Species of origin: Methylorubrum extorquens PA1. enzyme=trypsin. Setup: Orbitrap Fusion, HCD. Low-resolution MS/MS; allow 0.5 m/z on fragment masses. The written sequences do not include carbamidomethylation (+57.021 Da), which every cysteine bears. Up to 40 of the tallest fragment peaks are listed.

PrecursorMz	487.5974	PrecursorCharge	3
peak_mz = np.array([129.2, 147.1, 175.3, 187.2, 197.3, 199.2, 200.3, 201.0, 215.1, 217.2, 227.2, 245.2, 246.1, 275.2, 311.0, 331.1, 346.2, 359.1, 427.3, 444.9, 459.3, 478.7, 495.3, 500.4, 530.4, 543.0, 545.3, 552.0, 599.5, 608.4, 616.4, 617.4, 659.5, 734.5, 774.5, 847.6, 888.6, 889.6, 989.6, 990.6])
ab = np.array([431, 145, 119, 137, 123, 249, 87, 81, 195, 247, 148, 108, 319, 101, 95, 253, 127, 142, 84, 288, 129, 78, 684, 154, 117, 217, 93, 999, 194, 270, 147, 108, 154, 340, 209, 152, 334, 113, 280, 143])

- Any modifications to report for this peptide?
  Negative.

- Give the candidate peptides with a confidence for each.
    GGMILTNDEALAKK (prob. 0.99)

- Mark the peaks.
  y1 147.1 | y2 275.2 | y3 346.2 | y4 459.3 | y5 530.4 | y6 659.5 | y7 774.5 | y8 888.6 | y8(2+) 444.9 | y9 989.6 | y9(2+) 495.3 | y10(2+) 552.0 | y11(2+) 608.4 | b3 246.1 | y1-H2O 129.2 | y10-H2O(2+) 543.0 | y11-H2O(2+) 599.5 | y8 13C 889.6 | y9 13C 990.6

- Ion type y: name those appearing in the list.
  y1, y2, y3, y4, y5, y6, y7, y8, y9, y10 and y11.

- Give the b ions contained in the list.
  b3.

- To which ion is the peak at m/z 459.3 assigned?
  m/z 459.3 is labelled y4, which refers to the last 4 residues (LAKK), charge 1+.

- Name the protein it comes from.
  Serine hydroxymethyltransferase (glyA, A9VYW6), residues 249 to 262.